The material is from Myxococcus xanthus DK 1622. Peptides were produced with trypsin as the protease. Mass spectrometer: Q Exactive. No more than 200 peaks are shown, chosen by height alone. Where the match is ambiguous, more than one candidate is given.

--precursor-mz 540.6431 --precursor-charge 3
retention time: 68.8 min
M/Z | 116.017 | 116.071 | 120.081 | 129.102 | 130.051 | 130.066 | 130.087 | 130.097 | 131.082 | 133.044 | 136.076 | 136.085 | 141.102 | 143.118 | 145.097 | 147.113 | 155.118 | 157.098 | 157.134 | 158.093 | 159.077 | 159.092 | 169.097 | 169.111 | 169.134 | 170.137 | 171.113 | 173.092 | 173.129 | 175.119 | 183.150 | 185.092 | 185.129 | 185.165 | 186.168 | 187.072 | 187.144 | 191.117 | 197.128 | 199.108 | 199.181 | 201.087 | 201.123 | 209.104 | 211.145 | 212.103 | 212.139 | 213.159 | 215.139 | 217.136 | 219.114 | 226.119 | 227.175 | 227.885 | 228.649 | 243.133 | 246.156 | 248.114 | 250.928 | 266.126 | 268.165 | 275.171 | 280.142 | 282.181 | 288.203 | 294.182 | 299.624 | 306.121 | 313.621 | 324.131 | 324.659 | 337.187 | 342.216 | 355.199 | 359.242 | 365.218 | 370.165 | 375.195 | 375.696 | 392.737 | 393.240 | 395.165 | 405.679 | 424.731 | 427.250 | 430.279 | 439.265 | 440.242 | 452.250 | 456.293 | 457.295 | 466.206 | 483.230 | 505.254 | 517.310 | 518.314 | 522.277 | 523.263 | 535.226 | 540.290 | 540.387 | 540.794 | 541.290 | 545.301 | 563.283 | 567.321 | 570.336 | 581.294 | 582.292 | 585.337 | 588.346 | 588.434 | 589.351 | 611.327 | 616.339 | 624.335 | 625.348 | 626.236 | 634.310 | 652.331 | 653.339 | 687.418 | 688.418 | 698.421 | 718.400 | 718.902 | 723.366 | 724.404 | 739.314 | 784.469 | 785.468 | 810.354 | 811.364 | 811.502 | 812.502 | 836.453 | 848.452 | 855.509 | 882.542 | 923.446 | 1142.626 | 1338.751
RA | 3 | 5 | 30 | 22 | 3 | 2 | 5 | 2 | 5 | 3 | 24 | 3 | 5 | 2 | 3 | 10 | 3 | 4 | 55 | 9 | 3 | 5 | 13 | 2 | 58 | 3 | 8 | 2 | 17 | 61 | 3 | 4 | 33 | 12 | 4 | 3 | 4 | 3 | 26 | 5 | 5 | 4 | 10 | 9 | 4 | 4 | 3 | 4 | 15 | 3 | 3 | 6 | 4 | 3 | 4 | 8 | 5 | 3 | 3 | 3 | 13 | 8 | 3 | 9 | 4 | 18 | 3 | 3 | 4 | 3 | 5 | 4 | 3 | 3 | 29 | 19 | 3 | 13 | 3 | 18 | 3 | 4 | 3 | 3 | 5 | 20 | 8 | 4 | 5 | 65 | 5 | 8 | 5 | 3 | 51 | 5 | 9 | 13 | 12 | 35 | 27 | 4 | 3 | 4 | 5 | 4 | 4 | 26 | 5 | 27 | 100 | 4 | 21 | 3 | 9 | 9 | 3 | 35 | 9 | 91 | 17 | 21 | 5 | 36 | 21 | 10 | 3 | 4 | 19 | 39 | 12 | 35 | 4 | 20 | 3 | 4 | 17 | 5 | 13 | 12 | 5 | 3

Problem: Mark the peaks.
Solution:
ion	m/z
y6	588.35
y1	175.12
a2	157.13
y5	517.31
y8	784.47
b2	185.13
y3	359.24
int PPVASE	581.29
y15^2	718.40
y7	687.42
y6 iso1	589.35
y4	430.28
int PPVA	365.22
int PPV	294.18
y8^2	392.74
int PVA	268.17
y8 iso1	785.47
y15^2 iso1	718.90
y1-17	158.09
b3	282.18
int PPVAS	452.25
y9	855.51
y5 iso1	518.31
int PPVASE iso1	582.29
y7 iso1	688.42
y12	1142.63
y2	246.16
y6-18	570.34
b9	836.45
y14	1338.75
y8^2 iso1	393.24
int PVAS	355.20
y3-17	342.22

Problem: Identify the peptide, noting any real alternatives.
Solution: ALPPVASEAPVASALAR [99%]
Likely also present: AHADAC[Carbamidomethyl]LALLEPALR/3 at m/z 540.96, with b2 209.10, b3 280.14, y2 288.20, b4 395.17, y4 456.29, b5 466.21, y5 585.34, b6 626.24, y6 698.42, b8 810.35, y7 811.50, y8 882.54, b9 923.45